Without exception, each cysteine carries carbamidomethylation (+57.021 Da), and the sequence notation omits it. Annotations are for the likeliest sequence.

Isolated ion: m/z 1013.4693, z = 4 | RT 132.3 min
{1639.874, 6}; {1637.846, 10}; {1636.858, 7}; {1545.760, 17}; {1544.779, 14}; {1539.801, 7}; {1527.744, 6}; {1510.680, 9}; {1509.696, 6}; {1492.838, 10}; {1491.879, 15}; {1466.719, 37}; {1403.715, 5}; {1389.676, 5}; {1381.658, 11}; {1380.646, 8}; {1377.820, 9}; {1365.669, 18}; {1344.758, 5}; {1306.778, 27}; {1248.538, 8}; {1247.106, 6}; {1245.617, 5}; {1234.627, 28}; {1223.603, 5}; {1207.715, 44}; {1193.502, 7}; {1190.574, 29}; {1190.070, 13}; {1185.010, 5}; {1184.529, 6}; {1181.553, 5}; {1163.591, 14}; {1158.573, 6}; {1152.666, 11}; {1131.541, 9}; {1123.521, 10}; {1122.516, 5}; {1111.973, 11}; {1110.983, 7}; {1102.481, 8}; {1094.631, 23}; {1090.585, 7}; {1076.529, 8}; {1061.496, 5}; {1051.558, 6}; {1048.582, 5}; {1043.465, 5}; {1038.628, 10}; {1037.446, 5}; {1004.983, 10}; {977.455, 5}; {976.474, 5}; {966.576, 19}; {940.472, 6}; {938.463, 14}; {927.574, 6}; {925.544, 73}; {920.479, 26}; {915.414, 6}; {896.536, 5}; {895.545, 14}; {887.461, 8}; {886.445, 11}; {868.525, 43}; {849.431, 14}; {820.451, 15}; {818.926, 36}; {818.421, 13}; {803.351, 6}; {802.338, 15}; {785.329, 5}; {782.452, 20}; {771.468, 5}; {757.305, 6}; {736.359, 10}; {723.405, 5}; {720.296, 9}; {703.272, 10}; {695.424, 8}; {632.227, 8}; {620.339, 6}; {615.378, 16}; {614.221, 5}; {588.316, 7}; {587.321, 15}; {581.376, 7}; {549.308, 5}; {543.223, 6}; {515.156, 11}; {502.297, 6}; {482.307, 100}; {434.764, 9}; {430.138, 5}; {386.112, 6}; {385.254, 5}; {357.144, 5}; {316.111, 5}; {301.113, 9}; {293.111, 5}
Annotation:
y4 502.297
y5 +I 615.378
y7 +GV 771.468
y8 +P 868.525
y8++ 434.764
y9 +G 925.544
y10 +L 1038.628
y11 +N 1152.666
b18++ 1110.983
b3-NH3 386.112
b4-NH3 515.156
b5-NH3 614.221
b18-NH3++ 1102.481
Interpretation: QCNEVESGYYFTTLDHYIYEAEDANLGPGVIVVER
Estimated probability: 60%
Neutral mass: 4049.848 Da
Apparently also in the isolation window: ADCTITMADSDLLALMTGK, charge 2, m/z 1013.97; its peaks: y5 549.308, y6 620.339, y11 1163.591, y12 1234.627, y13 1365.669, y14 1466.719

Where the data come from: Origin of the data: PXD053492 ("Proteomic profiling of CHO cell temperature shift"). The sample analysed here came from Cricetulus griseus. The sample: strain: CHO-K1 (monoclonal antibody producing); material: cells; medium: SFM-II; treatment: 37 °C (no shift). The protein sample was treated with trypsin for digestion. The fragmentation method was HCD, and the measurements were made on Orbitrap Eclipse.